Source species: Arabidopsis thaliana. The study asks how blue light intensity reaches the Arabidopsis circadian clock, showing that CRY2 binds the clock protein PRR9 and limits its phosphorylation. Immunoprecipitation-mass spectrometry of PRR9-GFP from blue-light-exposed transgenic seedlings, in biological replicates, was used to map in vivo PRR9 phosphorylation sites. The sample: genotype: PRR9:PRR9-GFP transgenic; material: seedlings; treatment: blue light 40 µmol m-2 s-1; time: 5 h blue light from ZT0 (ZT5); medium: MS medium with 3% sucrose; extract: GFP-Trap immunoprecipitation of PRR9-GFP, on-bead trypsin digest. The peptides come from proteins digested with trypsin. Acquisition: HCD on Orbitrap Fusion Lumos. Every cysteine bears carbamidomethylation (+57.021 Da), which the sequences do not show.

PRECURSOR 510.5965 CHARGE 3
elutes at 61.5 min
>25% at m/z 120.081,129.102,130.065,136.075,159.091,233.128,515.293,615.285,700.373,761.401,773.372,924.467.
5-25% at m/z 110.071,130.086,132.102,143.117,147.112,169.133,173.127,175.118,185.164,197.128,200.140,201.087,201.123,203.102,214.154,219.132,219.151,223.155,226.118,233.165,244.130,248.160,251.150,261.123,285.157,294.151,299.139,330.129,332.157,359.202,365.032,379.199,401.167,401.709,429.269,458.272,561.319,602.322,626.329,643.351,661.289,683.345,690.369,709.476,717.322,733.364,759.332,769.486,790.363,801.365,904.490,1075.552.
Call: YYKDFLGQGVRPS
ID confidence: 0.99
Calculated monoisotopic mass: 1528.7674 Da
Precursor mass error: +0.2 ppm
Backbone bonds with an ion: 9 of 12
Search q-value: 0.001
Taxon: Arabidopsis thaliana
Precursor neutral mass: 1528.768 Da
Assigned peaks: 203.10 y2 | 359.20 y3 | 458.27 y4 | 515.29 y5 | 643.35 y6 | 700.37 y7 | 1075.55 y10 | 602.32 y11++ | 717.32 b5 | 626.33 y6-NH3 | 683.35 y7-NH3 | 299.14 a2 | 285.16 internal QGV | 120.08 immonium F | 136.08 immonium Y